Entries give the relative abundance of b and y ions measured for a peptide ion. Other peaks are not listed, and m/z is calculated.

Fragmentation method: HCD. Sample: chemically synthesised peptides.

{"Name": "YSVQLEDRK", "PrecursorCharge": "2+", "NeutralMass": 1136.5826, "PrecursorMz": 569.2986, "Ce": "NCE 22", "MZ": [147.11, 251.10, 303.21, 350.17, 394.72, 418.24, 444.25, 478.23, 487.77, 496.25, 547.28, 591.31, 660.37, 720.36, 788.43, 835.38, 887.49, 974.53, 991.48], "h": [6, 32, 63, 7, 16, 21, 100, 19, 51, 6, 46, 10, 54, 6, 53, 35, 20, 11, 9], "ann": ["y1", "b2", "y2", "b3", "y6++", "y3", "y7++", "b4", "y8++", "b8++", "y4", "b5", "y5", "b6", "y6", "b7", "y7", "y8", "b8"]}

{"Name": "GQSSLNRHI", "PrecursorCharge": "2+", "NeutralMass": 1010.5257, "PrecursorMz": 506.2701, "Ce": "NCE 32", "MZ": [132.10, 186.09, 269.16, 273.12, 326.70, 370.21, 413.73, 425.26, 440.72, 477.76, 539.30, 652.39, 739.42, 743.38, 826.45, 880.44], "h": [2, 40, 8, 6, 2, 5, 16, 5, 10, 3, 21, 17, 31, 7, 100, 5], "ann": ["y1", "b2", "y2", "b3", "y5++", "y6++", "y7++", "y3", "b8++", "y8++", "y4", "y5", "y6", "b7", "y7", "b8"]}

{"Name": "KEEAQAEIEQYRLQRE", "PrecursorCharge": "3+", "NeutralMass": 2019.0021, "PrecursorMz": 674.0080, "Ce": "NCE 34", "MZ": [148.06, 258.14, 304.16, 387.19, 432.22, 432.74, 458.22, 496.77, 545.30, 561.29, 586.28, 617.83, 657.32, 682.35, 717.87, 738.36, 781.90, 786.36, 817.42, 858.93, 864.47, 881.94, 946.46], "h": [10, 12, 5, 7, 5, 1, 4, 22, 9, 6, 4, 27, 5, 20, 52, 2, 31, 5, 77, 1, 2, 100, 93], "ann": ["y1", "b2", "y2", "b3", "y3", "y6++", "b4", "y7++", "y4", "y8++", "b5", "y9++", "b6", "y10++", "y11++", "b12++", "y12++", "b7", "y13++", "b14++", "y6", "y14++", "y15++"]}

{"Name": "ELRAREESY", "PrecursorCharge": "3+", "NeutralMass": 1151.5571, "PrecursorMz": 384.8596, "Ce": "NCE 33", "MZ": [182.08, 269.11, 313.69, 378.21, 442.73, 486.25, 512.26, 884.46], "h": [59, 7, 21, 38, 100, 36, 3, 3], "ann": ["y1", "y2", "b5++", "b6++", "b7++", "b8++", "y8++", "b7"]}

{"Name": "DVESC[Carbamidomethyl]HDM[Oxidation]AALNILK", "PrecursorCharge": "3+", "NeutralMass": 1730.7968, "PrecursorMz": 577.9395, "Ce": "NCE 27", "MZ": [147.11, 215.10, 260.20, 344.15, 373.28, 487.32, 571.31, 600.41, 651.32, 671.45, 694.84, 742.48, 759.36, 889.52, 1004.54, 1141.60], "h": [8, 29, 8, 2, 2, 4, 7, 6, 7, 6, 39, 4, 100, 1, 4, 2], "ann": ["y1", "b2", "y2", "b3", "y3", "y4", "y10++", "y5", "y11++", "y6", "y12++", "y7", "y13++", "y8", "y9", "y10"]}

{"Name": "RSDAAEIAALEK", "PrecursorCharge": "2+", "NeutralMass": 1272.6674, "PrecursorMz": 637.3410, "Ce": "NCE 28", "MZ": [147.11, 244.14, 276.16, 315.65, 359.17, 372.19, 389.24, 407.71, 430.20, 443.22, 460.28, 499.77, 501.24, 531.31, 564.29, 630.28, 644.40, 743.37, 773.44, 814.41, 844.48, 885.44, 915.51, 998.53, 1030.54, 1117.57, 1127.57], "h": [70, 4, 67, 2, 36, 28, 42, 99, 3, 62, 27, 15, 4, 17, 4, 37, 13, 27, 2, 37, 1, 100, 15, 65, 2, 4, 60], "ann": ["y1", "b2", "y2", "b6++", "b3", "b7++", "y3", "b8++", "b4", "b9++", "y4", "b10++", "b5", "y5", "b11++", "b6", "y6", "b7", "y7", "b8", "y8", "b9", "y9", "b10", "y10", "y11", "b11"]}